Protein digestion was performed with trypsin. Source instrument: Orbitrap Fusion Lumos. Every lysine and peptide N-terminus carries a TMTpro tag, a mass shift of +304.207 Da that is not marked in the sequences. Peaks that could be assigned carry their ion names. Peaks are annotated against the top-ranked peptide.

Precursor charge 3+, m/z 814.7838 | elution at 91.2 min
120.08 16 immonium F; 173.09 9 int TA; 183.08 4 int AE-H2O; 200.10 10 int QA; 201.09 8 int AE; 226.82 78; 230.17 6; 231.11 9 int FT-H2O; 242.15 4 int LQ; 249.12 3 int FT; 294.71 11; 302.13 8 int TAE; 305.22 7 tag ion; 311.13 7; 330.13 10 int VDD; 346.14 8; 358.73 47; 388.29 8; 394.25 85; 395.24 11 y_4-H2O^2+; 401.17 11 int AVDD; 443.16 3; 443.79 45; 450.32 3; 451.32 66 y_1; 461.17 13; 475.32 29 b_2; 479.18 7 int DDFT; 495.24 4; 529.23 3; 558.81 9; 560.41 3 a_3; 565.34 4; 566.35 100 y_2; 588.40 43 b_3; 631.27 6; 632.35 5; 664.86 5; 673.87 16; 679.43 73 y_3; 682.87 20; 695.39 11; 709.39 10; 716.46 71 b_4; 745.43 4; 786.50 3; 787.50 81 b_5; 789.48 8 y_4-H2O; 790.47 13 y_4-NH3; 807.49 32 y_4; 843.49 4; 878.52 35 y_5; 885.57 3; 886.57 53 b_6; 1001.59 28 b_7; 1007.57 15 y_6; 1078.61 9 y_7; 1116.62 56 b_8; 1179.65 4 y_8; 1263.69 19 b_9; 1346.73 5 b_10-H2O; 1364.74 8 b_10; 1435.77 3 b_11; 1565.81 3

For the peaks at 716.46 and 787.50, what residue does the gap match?
The residue mass of alanine (A) is 71.04, which matches the gap of 71.04.

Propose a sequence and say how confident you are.
  GLLQAVDDFTAEAQLDK (99%)

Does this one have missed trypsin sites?
It has none.

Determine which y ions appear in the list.
y1, y2, y3, y4, y5, y6, y7 and y8.

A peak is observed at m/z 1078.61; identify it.
The peak at m/z 1078.61 is y_7: the last 7 residues (AEAQLDK), charge 1+.

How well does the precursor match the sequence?
The m/z should be 814.7839 in theory, so the error is -0.1 ppm.